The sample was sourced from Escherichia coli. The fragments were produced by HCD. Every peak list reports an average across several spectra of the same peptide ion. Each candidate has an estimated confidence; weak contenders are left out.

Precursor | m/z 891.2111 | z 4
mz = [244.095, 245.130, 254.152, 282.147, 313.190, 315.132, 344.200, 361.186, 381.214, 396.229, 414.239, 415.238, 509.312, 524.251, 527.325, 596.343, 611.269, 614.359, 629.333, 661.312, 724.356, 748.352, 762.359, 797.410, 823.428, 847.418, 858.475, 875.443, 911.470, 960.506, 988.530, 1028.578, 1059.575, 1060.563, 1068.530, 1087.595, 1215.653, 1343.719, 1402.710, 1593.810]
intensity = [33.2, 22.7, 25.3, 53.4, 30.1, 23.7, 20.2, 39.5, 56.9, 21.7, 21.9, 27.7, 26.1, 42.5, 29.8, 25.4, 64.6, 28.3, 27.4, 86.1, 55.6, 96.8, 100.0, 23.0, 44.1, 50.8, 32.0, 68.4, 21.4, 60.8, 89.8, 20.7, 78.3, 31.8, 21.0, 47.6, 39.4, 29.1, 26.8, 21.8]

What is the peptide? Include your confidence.
LAQTLSPFVAVDALNEALDSYQQVLLTHYGER (near certain)

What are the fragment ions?
int(NE) 244.095, int(PF) 245.130, b3+ 313.190, int(NEA) 315.132, int(PFV) 344.200, y3+ 361.186, b4-H2O+ 396.229, b4+ 414.239, int(PFVA) 415.238, b5-H2O+ 509.312, y4+ 524.251, b5+ 527.325, b6-H2O+ 596.343, b6+ 614.359, int(PFVAVD) 629.333, y5+ 661.312, y6+ 762.359, y13++ 797.410, b8+ 858.475, y7+ 875.443, y15++ 911.470, y8+ 988.530, b10+ 1028.578, y18++ 1068.530, y9+ 1087.595, y10+ 1215.653, y11+ 1343.719, y13+ 1593.810

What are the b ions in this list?
b3, b4, b5, b6, b8 and b10.

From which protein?
Protein nucleotidyltransferase SelO (selO, P77649), residues 297 to 328.